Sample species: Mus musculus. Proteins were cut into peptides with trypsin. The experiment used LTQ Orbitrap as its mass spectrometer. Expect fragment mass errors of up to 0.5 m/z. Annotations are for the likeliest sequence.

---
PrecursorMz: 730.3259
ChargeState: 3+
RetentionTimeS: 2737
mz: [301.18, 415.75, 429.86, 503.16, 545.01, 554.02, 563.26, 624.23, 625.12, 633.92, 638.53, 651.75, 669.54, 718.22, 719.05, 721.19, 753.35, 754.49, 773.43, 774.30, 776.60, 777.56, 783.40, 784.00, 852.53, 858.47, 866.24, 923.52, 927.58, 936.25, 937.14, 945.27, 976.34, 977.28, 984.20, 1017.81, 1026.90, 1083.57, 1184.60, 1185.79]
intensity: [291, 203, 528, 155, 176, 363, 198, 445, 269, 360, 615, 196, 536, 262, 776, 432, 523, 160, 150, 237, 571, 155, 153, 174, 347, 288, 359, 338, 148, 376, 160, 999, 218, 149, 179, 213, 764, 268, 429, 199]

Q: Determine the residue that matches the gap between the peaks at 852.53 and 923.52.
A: Observed difference: 70.99. Matching residue: alanine (A). Residue mass: 71.04.

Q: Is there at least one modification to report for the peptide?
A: Yes, the peptide carries carbamidomethylation on C3, carbamidomethylation on C9 and a heavy SILAC label on R17.

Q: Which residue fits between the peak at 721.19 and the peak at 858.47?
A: Spacing 137.28 -> histidine (H), residue mass 137.06.

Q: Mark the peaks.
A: 638.53 (y5); 753.35 (y6); 852.53 (y7); 923.52 (y8); 1083.57 (y9); 1184.60 (y10); 783.40 (y13^2+); 945.27 (y15^2+); 1026.90 (y16^2+); 301.18 (b2); 624.23 (b4); 721.19 (b5); 858.47 (b6); 429.86 (b6^2+); 503.16 (b7^2+); 554.02 (b8^2+); 633.92 (b9^2+); 669.54 (b10^2+); 719.05 (b11^2+); 776.60 (b12^2+); 545.01 (b8-H2O^2+); 754.49 (y6 isotope); 1185.79 (y10 isotope)

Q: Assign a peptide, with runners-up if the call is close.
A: HYC[Carbamidomethyl]YPHFTC[Carbamidomethyl]AVDTENIR[Label:13C(6)]
P(correct): 0.99

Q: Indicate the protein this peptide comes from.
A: Guanine nucleotide-binding protein G(s) subunit alpha isoforms XLas (Gnas, Q6R0H7), residues 1096 to 1112; it is shared, with other genes numbering 1.

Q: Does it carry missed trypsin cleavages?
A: There are none.